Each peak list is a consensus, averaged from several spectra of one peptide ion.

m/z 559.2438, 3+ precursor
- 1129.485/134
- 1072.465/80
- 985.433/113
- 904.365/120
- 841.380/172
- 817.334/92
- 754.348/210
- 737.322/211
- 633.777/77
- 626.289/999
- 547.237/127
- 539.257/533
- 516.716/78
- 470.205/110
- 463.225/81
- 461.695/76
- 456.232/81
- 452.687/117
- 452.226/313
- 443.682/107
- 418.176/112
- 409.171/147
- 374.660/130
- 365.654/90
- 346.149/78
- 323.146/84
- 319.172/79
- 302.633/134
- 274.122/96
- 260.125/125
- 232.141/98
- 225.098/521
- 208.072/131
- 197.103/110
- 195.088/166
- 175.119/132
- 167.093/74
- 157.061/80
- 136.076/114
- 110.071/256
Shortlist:
1) SHGQHGSGSSQSSGYGR | 0.99
PTMs: none | Elemental formula: C65H98N26O27 | Explained intensity: 88% | Protein's organism: Homo sapiens
Peak assignments:
- y1, 175.119
- y2, 232.141
- y4, 452.226
- y5, 539.257
- y6, 626.289
- y7, 754.348
- y8, 841.380
- y10, 985.433
- y11, 1072.465
- y12, 1129.485
- y13²⁺, 633.777
- b2, 225.098
- b5, 547.237
- b5²⁺, 274.122
- b6²⁺, 302.633
- b7²⁺, 346.149
- b8²⁺, 374.660
- b9²⁺, 418.176
- b10²⁺, 461.695
- y7-NH3, 737.322
- b8-H2O²⁺, 365.654
- b9-H2O, 817.334
- b9-H2O²⁺, 409.171
- b10-H2O, 904.365
- b10-H2O²⁺, 452.687
- b11-H2O²⁺, 516.716
- a2, 197.103
- internal HG-CO, 167.093
- internal HG, 195.088
- internal HGQ, 323.146
- H immonium, 110.071
- Y immonium, 136.076

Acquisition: The sample was taken from Homo sapiens. Fragmentation: HCD.